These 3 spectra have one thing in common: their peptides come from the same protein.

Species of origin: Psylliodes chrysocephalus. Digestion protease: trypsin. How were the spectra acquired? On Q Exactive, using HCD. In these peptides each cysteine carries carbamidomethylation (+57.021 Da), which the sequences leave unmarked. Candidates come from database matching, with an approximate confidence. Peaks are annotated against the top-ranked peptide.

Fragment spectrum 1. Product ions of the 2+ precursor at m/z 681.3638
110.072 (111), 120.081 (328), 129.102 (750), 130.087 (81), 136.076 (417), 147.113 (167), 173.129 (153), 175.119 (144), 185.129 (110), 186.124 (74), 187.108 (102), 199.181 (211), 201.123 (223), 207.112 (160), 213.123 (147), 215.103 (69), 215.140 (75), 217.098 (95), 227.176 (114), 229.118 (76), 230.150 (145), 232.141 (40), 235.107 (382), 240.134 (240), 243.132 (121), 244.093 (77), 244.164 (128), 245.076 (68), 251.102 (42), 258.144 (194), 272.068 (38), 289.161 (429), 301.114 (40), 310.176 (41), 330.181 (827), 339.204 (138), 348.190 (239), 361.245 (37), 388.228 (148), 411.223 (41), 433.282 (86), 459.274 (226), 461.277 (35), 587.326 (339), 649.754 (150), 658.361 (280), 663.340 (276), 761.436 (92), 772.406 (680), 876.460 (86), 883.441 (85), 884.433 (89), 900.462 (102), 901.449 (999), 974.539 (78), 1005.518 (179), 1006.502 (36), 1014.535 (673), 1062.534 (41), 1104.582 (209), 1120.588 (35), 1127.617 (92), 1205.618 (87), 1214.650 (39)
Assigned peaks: y1 (175.12) | y2 (232.14) | y3 (289.16) | y4 (388.23) | y6 (587.33) | y7 (658.36) | y8 (772.41) | y9 (901.45) | y10 (1014.54) | y11 (1127.62) | y12 (1214.65) | b2 (235.11) | b3 (348.19) | b4 (461.28) | b2-H2O (217.10) | b3-H2O (330.18) | a2 (207.11) | a4 (433.28) | internal-SI-CO (173.13) | internal-II-CO (199.18) | internal-SI (201.12) | internal-IQ(+0.98)-CO (215.14) | internal-II (227.18) | internal-IQ(+0.98) (243.13) | internal-Q(+0.98)N (244.09) | imm(F) (120.08)
Best candidate: FSIIQ(+0.98)NAQAVGGR (firm, 99%)

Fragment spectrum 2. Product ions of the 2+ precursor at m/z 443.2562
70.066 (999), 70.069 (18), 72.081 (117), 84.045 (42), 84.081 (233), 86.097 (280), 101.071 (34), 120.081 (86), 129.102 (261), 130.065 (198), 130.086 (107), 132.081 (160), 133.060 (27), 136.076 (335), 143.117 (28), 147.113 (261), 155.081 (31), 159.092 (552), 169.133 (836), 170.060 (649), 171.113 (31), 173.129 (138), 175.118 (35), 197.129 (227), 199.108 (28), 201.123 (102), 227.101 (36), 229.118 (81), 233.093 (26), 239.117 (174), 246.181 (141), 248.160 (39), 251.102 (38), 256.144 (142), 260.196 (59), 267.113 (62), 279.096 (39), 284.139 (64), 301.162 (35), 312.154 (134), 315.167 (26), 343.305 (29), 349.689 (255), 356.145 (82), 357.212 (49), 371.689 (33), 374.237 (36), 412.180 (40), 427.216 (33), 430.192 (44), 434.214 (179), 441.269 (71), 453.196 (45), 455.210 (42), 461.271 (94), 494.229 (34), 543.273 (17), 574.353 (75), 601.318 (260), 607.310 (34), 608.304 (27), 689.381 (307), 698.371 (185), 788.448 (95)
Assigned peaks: y1 (147.11) | y2 (260.20) | y3 (374.24) | y4 (461.27) | y5 (574.35) | y6 (689.38) | y7 (788.45) | b2 (197.13) | b3 (312.15) | y1-H2O (129.10) | y1-NH3 (130.09) | y3-NH3 (357.21) | b6-H2O (608.30) | a2 (169.13) | internal-IS-CO (173.13) | internal-IS (201.12) | internal-DI (229.12) | internal-ISN (315.17) | internal-DISN (430.19) | imm(P) (70.07) | imm(V) (72.08) | imm(K-NH3) (84.08) | imm(L/I) (86.10)
Best candidate: PVDISNIK (firm, 99%)

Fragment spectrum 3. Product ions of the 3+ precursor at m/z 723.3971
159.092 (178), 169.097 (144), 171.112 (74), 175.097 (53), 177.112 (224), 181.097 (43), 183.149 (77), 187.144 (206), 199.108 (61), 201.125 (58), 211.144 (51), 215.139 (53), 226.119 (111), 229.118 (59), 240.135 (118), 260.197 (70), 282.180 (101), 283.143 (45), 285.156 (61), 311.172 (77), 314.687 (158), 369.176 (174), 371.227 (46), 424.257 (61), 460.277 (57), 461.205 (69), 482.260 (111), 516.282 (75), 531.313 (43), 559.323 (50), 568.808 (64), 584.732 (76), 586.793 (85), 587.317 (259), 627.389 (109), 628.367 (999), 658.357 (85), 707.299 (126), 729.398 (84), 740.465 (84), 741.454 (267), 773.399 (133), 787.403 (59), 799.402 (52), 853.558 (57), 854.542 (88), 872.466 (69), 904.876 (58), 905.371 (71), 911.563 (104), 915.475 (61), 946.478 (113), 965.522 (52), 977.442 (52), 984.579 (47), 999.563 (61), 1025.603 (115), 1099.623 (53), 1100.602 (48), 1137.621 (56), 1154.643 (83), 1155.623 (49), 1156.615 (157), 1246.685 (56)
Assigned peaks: y2 (260.20) | y4 (460.28) | y5 (531.31) | y6 (628.37) | y6++ (314.69) | y7 (741.45) | y7++ (371.23) | y8 (854.54) | y9 (911.56) | y10 (1025.60) | y11 (1154.64) | b3 (240.14) | b4 (311.17) | b5 (424.26) | b6 (587.32) | b7 (658.36) | b8 (729.40) | b9 (915.48) | y11-NH3 (1137.62) | a6 (559.32) | internal-AP (169.10) | internal-GL (171.11) | internal-IP-CO (183.15) | internal-VE-CO (201.13) | internal-IP (211.14) | internal-VE (229.12) | internal-PAL (282.18) | internal-NGL (285.16) | internal-PAAE (369.18) | internal-PAAEL (482.26) | internal-PALYA (516.28) | imm(W) (159.09)
Best candidate: AAPALYAAWVENGLIPAAELK (firm, 99%)

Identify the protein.
transketolase (PSYICH_LOCUS14143, A0A9P0DD90).

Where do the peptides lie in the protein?
AAPALYAAWVENGLIPAAELK (74-94), PVDISNIK (295-302), FSIIQNAQAVGGR (542-554).

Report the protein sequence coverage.
7% of the protein: 42 of 621 residues.